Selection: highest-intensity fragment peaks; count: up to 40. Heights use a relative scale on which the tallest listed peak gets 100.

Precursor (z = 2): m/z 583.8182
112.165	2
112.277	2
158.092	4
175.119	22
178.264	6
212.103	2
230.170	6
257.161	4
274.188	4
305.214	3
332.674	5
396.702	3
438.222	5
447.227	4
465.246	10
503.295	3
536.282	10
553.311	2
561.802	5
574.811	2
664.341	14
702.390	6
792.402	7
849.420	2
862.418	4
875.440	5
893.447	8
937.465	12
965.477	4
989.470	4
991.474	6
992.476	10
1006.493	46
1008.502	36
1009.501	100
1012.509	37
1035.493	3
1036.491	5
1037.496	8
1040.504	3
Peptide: [TMTpro]-C[Carbamidomethyl]AQQTVR (99%)
Chemical formula: C41[13C]7H84N14[15N]2O15S
Precursor error: +1.7 ppm
Share of listed intensity explained: 24%
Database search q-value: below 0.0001
Source protein: Nucleolar protein 3 (Nol3, Q9D1X0)
Taxon: Mus musculus
Residues the ladder does not order: none
Fragment ions: 175.119 is y1, 274.188 is y2, 503.295 is y4, 702.390 is y6, 465.246 is b1, 536.282 is b2, 664.341 is b3, 792.402 is b4, 893.447 is b5, 158.092 is y1-17, 257.161 is y2-17, 875.440 is b5-18, 574.811 is p-18^2, 305.214 is whole tag

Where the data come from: Organism of origin: Mus musculus. The sample: material: heart. Cleavage enzyme: trypsin. Instrument = Orbitrap Fusion Lumos; fragmentation = HCD.